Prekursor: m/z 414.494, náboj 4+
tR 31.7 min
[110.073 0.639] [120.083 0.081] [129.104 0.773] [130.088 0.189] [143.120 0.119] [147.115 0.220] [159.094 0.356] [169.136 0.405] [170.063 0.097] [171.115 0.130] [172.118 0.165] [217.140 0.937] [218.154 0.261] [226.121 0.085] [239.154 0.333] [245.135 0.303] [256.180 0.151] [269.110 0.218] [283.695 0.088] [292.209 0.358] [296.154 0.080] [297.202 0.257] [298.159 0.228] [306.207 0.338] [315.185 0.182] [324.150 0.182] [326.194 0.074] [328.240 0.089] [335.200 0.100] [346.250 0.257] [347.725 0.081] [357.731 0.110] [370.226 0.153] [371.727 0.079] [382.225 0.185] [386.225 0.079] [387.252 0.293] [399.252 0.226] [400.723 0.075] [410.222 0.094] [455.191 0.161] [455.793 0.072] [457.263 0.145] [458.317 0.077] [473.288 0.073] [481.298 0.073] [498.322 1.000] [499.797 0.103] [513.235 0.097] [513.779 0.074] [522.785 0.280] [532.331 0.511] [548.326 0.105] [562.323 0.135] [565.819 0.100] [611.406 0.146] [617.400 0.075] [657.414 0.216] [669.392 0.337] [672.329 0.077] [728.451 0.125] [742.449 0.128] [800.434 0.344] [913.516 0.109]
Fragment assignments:
b4: 498.322
int(LM-28): 217.140
y1-18: 129.104
H immonium: 110.073
y4: 532.331
W immonium: 159.094
y6: 800.434
b5^2: 306.207
y5: 669.392
b2-17: 239.154
int(LM): 245.135
y8^2: 522.785
y2: 218.154
b5-18^2: 297.202
y3: 346.250
int(RNK): 399.252
y1: 147.115
int(MH): 269.110
y1-17: 130.088
int(HW): 324.150
int(WK): 315.185
int(MHW): 455.191
b3: 370.226
b2: 256.180
b5: 611.406
y7^2: 457.263
b9^2: 562.323
b6: 742.449
y7: 913.516
y5^2: 335.200
int(MIMH): 513.235
y3-18: 328.240
b2-17^2: 120.083
int(HW-28): 296.154
b6^2: 371.727
int(WKA): 386.225
y6^2: 400.723
b4-17: 481.298
Peptide candidates:
  VRNKLMIMHWKAK (near certain, 99%)
Modifications: none
Elemental formula: C75H127N23O15S2
Calculated monoisotopic mass: 1653.9323 Da
Matched intensity: 74%
Cleavages seen: 11 of 12
Protein: Transcription elongation factor A protein-like 1 (TCEAL1, Q15170)
Residues: 140-152
Species: Homo sapiens
Precursor neutral mass: 1653.947 Da

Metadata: The analysed material came from Homo sapiens. Protease: trypsin. Fragmentation type: HCD.